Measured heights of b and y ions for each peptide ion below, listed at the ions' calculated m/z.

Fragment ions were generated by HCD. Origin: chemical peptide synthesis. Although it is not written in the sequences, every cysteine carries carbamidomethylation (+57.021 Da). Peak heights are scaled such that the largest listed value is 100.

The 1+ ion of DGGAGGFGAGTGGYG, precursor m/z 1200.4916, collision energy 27
639.2733[100%] y_8
690.2842[59%] b_9
786.3417[39%] y_9
900.3846[38%] y_11
582.2518[34%] y_7
511.2147[30%] y_6
848.3533[30%] b_11
562.2256[23%] b_7
1125.4596[23%] b_14
843.3632[22%] y_10
747.3057[21%] b_10
619.2471[20%] b_8
962.3962[18%] b_13
1028.4432[13%] y_13
454.1932[10%] y_5
905.3748[10%] b_12
415.1572[9%] b_6
971.4218[8%] y_12
353.1456[8%] y_4
239.1026[6%] y_2
301.1143[4%] b_4
358.1357[4%] b_5
296.1241[3%] y_3
1085.4647[3%] y_14
230.0771[2%] b_3

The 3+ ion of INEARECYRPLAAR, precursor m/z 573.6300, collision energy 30
568.2875[100%] y_9²⁺
527.3300[90%] y_5
596.7800[67%] b_9²⁺
175.1190[65%] y_1
772.8856[58%] b_13²⁺
503.7662[44%] y_8²⁺
737.3670[26%] b_12²⁺
228.1343[24%] b_2
713.3577[15%] b_6
746.3779[10%] y_12²⁺
423.7509[9%] y_7²⁺
264.1686[8%] y_5²⁺
357.1768[8%] b_3
357.1825[8%] b_6²⁺
701.8484[7%] b_11²⁺
873.3883[5%] b_7
584.3151[5%] b_5
317.1932[5%] y_3
803.3994[4%] y_13²⁺
430.2773[4%] y_4
342.2192[3%] y_6²⁺
1036.4517[3%] b_8
681.8566[3%] y_11²⁺

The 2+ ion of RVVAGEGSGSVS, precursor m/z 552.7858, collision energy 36
900.4534[100%] b_10
612.3464[55%] b_6
669.3679[53%] b_7
813.4213[51%] b_9
426.2823[22%] b_4
756.3999[22%] b_8
355.2452[19%] b_3
483.3038[19%] b_5
205.1183[19%] y_2
106.0499[10%] y_1
306.6768[10%] b_6²⁺
335.1876[10%] b_7²⁺
378.7036[8%] b_8²⁺
999.5218[5%] b_11
256.1768[3%] b_2
450.7303[2%] b_10²⁺

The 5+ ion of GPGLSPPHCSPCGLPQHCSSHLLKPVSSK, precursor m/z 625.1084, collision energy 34
517.2980[100%] y_5
852.9462[86%] y_15²⁺
155.0815[75%] b_2
212.1030[66%] b_3
568.9665[57%] y_15³⁺
740.3735[47%] y_20³⁺
740.3904[47%] y_13²⁺
645.3930[28%] y_6
758.4771[25%] y_7
321.1768[25%] y_3
147.1128[19%] y_1
325.1870[18%] b_4
711.3629[18%] y_19³⁺
671.8610[18%] y_12²⁺
904.1052[16%] y_24³⁺
234.1448[14%] y_2
412.2191[12%] b_5
625.6683[12%] y_17³⁺
493.9294[11%] y_13³⁺
871.7543[10%] y_23³⁺
804.4197[9%] y_14²⁺
839.4034[9%] y_22³⁺
871.5612[8%] y_8
743.3835[8%] b_8
933.1159[7%] y_25³⁺
624.2684[7%] b_12²⁺
436.2842[6%] y_8²⁺
937.9989[6%] y_17²⁺
1342.7147[5%] y_12
826.3806[5%] b_23³⁺
420.2453[5%] y_4
504.8137[3%] y_9²⁺
259.1526[3%] y_5²⁺
509.2718[3%] b_6

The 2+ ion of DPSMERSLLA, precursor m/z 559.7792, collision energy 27
916.4193[100%] b_8
203.1390[84%] y_2
515.2553[80%] b_9²⁺
906.4713[59%] y_8
458.7133[54%] b_8²⁺
502.2657[44%] y_9²⁺
819.4393[40%] y_7
688.3988[37%] y_6
213.0870[33%] b_2
300.1190[24%] b_3
803.3352[20%] b_7
402.1713[14%] b_7²⁺
1029.5034[10%] b_9

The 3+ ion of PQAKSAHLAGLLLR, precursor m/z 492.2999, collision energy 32
642.4297[100%] y_6
571.3926[48%] y_5
755.5138[45%] y_7
625.3906[35%] y_12²⁺
226.1186[29%] b_2
360.6930[22%] b_7²⁺
175.1190[15%] y_1
417.2350[14%] b_8²⁺
589.8720[13%] y_11²⁺
892.5727[12%] y_8
446.7900[10%] y_8²⁺
689.4199[9%] y_13²⁺
1050.6418[9%] y_10
525.8246[9%] y_10²⁺
720.3787[7%] b_7
297.1557[7%] b_3
452.7536[6%] b_9²⁺
401.2871[6%] y_3
963.6098[6%] y_9
514.3712[6%] y_4
481.2643[5%] b_10²⁺
537.8063[5%] b_11²⁺
288.2030[3%] y_2
482.3085[2%] y_9²⁺
425.2507[2%] b_4
594.3484[2%] b_12²⁺
1178.7368[1%] y_11
583.3198[1%] b_6
512.2827[1%] b_5
378.2605[1%] y_7²⁺

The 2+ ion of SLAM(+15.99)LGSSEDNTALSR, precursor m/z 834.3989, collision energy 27
1136.5178[100%] y_11
1249.6019[43%] y_12
419.1959[37%] b_4
1079.4963[30%] y_10
992.4644[28%] y_9
272.1605[24%] b_3
734.3408[16%] y_14²⁺
698.8223[16%] y_13²⁺
262.1510[15%] y_2
532.2800[15%] b_5
905.4323[14%] y_8
776.3897[13%] y_7
201.1234[11%] b_2
375.2350[10%] y_3
661.3628[9%] y_6
446.2722[7%] y_4
625.3046[6%] y_12²⁺
1396.6373[6%] y_13
175.1190[5%] y_1
547.3198[5%] y_5
589.3014[5%] b_6
676.3334[3%] b_7
1467.6744[3%] y_14
763.3655[1%] b_8
1222.5256[1%] b_12
1293.5627[1%] b_13
790.8829[1%] y_15²⁺
1406.6467[1%] b_14
1007.4350[1%] b_10
892.4081[1%] b_9
1121.4779[1%] b_11
540.2518[1%] y_10²⁺

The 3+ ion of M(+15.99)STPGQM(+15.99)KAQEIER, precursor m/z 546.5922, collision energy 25
651.8271[100%] y_11²⁺
235.0747[23%] b_2
702.3510[19%] y_12²⁺
745.8670[13%] y_13²⁺
336.1224[8%] b_3
603.3008[6%] y_10²⁺
674.3468[3%] y_5
745.3839[2%] y_6
510.7608[2%] y_8²⁺
437.2431[2%] y_7²⁺
175.1190[2%] y_1
574.7900[1%] y_9²⁺
482.7150[1%] b_9²⁺
417.2456[1%] y_3

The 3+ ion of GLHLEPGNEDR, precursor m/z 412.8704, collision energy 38
308.1717[100%] b_3
175.1190[83%] y_1
590.2529[38%] y_5
419.1885[34%] y_3
533.2314[33%] y_4
550.2984[27%] b_5
421.2558[27%] b_4
171.1128[8%] b_2
687.3057[6%] y_6

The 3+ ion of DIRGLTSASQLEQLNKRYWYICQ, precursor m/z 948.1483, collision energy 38
307.1071[100%] y_2
147.0764[65%] y_1
1029.5323[53%] b_10
814.4418[51%] b_8
901.4738[36%] b_9
743.4046[22%] b_7
385.2194[19%] b_3
1271.6591[19%] b_12
451.2405[15%] b_9²⁺
656.3726[15%] b_6
442.2408[14%] b_4
229.1183[14%] b_2
555.3250[13%] b_5
1330.6361[12%] y_9
1142.6165[12%] b_11
571.8118[11%] b_11²⁺
1212.1270[11%] b_20²⁺
1130.5953[10%] b_19²⁺
1037.5557[9%] b_18²⁺
1088.4982[9%] y_7
956.0240[8%] b_17²⁺
515.2698[7%] b_10²⁺
407.7245[7%] b_8²⁺
1216.5931[5%] y_8
1443.7202[5%] y_10
372.2060[5%] b_7²⁺
420.1911[4%] y_3

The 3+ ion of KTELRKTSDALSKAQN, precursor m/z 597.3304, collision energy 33
831.4445[100%] y_15²⁺
780.9207[43%] y_14²⁺
622.3539[39%] b_11²⁺
765.4359[38%] b_14²⁺
530.2933[36%] b_9²⁺
665.8699[34%] b_12²⁺
547.2834[33%] y_5
731.4046[23%] y_7
565.8118[21%] b_10²⁺
133.0608[21%] y_1
729.9174[20%] b_13²⁺
716.3994[19%] y_13²⁺
660.3675[17%] y_6
261.1194[16%] y_2
829.4652[13%] b_15²⁺
460.2514[9%] y_4
332.1565[8%] y_3
933.4636[7%] y_9
472.7798[7%] b_8²⁺
429.2638[6%] b_7²⁺
378.7400[6%] b_6²⁺
230.1499[5%] b_2
1330.7325[5%] b_12
628.3777[5%] b_5
846.4316[4%] y_8
359.1925[4%] b_3
467.2354[4%] y_9²⁺